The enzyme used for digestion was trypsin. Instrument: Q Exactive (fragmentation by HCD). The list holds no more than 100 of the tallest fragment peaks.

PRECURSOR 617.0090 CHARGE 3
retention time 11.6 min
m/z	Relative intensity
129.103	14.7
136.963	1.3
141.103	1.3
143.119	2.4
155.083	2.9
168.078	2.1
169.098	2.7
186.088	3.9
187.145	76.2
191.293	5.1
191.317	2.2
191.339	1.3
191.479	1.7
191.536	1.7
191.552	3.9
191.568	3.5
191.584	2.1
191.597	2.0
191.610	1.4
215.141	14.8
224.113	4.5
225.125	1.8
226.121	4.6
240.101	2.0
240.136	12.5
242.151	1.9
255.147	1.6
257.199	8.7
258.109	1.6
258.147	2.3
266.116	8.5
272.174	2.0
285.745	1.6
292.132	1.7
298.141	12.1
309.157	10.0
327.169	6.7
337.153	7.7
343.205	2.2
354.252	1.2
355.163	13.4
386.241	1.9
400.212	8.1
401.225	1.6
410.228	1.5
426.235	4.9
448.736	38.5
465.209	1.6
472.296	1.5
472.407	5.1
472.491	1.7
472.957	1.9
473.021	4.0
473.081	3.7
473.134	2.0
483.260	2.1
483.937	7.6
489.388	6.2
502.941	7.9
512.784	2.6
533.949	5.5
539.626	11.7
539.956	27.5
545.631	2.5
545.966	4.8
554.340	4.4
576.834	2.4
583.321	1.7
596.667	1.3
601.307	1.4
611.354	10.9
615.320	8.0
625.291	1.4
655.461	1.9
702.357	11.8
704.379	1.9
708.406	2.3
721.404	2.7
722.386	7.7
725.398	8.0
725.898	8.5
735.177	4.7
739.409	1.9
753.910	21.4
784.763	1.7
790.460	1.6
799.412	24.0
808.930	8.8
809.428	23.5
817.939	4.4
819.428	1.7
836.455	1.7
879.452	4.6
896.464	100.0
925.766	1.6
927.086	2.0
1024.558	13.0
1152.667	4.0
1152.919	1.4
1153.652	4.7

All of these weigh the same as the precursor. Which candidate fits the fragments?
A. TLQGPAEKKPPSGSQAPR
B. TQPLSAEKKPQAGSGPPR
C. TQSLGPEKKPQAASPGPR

Answer: A
Per candidate, the matched b and y ions number 14 for A, 2 for B and 1 for C.

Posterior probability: 99%
Ion assignments:
int PA-CO	141.103
int GP	155.083
int PA	169.098
int QG	186.088
a2	187.145
b2	215.141
int GPA	226.121
int EK-H2O	240.136
int LQ	242.151
y2-NH3	255.147
int KK	257.199
int EK	258.147
y2	272.174
int PAE	298.141
int KKP	354.252
int GPAE	355.163
int EKK	386.241
y8++	400.212
int PAEK	426.235
y9++	448.736
y15+++	502.941
y10++	512.784
y16+++	545.631
y16+++ M+1	545.966
y11++	576.834
y17+++	583.321
y6	615.320
y7	702.357
y14++	725.398
y14++ M+1	725.898
b15++	753.910
y8	799.412
y16-H2O++	808.930
y16-NH3++	809.428
y16++	817.939
y9	896.464
y10	1024.558
y11	1152.667